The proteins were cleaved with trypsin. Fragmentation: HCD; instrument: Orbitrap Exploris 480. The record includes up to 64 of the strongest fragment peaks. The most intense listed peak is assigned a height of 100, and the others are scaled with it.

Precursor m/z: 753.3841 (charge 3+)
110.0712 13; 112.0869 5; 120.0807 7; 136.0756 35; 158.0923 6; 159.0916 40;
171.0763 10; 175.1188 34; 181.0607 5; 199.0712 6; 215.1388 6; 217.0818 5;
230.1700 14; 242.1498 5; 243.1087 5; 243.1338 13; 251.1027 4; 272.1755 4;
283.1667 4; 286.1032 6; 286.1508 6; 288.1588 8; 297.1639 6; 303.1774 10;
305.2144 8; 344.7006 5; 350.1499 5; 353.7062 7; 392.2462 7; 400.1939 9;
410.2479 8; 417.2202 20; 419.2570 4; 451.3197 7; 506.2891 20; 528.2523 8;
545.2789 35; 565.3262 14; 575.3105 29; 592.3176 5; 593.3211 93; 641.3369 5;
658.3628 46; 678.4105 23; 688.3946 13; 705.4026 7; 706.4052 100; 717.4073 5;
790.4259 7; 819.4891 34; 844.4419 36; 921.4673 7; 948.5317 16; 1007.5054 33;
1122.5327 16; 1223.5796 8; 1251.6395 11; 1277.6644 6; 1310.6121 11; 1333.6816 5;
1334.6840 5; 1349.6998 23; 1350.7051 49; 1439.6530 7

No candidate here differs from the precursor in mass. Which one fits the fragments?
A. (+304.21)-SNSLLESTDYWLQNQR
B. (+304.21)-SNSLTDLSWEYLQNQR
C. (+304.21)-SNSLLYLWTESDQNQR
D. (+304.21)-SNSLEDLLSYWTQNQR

Final answer: A, (+304.21)-SNSLLESTDYWLQNQR. Matched b and y ions by option: 18 for A, 10 for B, 10 for C and 8 for D.

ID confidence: 99%
Fragment assignments: 112.0869 -> immonium R-NH3, 136.0756 -> immonium Y, 158.0923 -> y1-NH3, 159.0916 -> immonium W, 175.1188 -> y1, 199.0712 -> int(ES-H2O), 215.1388 -> int(LE-CO), 217.0818 -> int(ES), 242.1498 -> int(LQ), 243.1087 -> int(QN), 243.1338 -> int(LE), 286.1508 -> y2-NH3, 303.1774 -> y2, 305.2144 -> tag ion, 350.1499 -> int(YW), 392.2462 -> b1, 400.1939 -> y3-NH3, 417.2202 -> y3, 506.2891 -> b2, 528.2523 -> y4-NH3, 545.2789 -> y4, 565.3262 -> a3, 575.3105 -> b3-H2O, 593.3211 -> b3, 641.3369 -> y5-NH3, 658.3628 -> y5, 678.4105 -> a4, 688.3946 -> b4-H2O, 706.4052 -> b4, 819.4891 -> b5, 844.4419 -> y6, 948.5317 -> b6, 1007.5054 -> y7, 1122.5327 -> y8, 1223.5796 -> y9, 1251.6395 -> b9, 1310.6121 -> y10, 1439.6530 -> y11